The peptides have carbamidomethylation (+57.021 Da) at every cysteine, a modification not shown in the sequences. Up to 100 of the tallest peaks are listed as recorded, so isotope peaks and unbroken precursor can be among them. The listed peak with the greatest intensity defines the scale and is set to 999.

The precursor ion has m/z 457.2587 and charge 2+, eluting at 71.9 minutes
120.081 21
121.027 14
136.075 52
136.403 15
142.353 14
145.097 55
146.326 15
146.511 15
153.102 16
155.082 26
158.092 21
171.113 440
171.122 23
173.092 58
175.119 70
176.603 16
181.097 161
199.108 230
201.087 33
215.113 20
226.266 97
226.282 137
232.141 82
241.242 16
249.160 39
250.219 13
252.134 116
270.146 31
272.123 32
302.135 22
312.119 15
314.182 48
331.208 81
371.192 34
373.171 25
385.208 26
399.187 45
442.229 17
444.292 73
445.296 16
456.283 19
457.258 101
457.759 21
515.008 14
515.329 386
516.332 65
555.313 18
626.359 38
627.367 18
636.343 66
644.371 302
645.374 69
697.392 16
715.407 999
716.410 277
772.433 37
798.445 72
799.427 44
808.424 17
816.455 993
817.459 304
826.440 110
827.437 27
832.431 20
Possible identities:
- PTAEALVGR, probability 0.99
Mods: none | Organism: Chlamydomonas reinhardtii | Peptide ends: one end was not made by the enzyme | Order not shown by the fragments: none
Marked peaks: 715.407 (y7), 816.455 (y8), 171.113 (a2), 515.329 (y5), 817.459 (y8 iso1), 644.371 (y6), 716.410 (y7 iso1), 199.108 (b2), 181.097 (b2-H2O), 252.134 (b3-H2O), 457.258 (prec++), 232.141 (y2), 331.208 (y3), 444.292 (y4), 798.445 (y8-H2O), 175.119 (y1), 645.374 (y6 iso1), 516.332 (y5 iso1), 173.092 (internal TA), 145.097 (internal TA-CO), 314.182 (y3-NH3), 399.187 (b4), 799.427 (y8-NH3), 626.359 (y6-H2O), 371.192 (a4), 201.087 (internal AE), 272.123 (internal AEA), 270.146 (b3), 155.082 (internal TA-H2O), 385.208 (internal AEAL), 373.171 (internal TAEA), 302.135 (internal TAE), 457.759 (prec++ iso1), 158.092 (y1-NH3), 215.113 (y2-NH3), 627.367 (y6-H2O iso1), 697.392 (y7-H2O), 445.296 (y4 iso1)

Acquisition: Species listed for the study: Synechocystis sp. PCC 6803 and Chlamydomonas reinhardtii. Sample details: extract: co-immunoprecipitation eluate, in-gel trypsin digest. Enzymatic digestion was performed using trypsin. Fragmentation = HCD.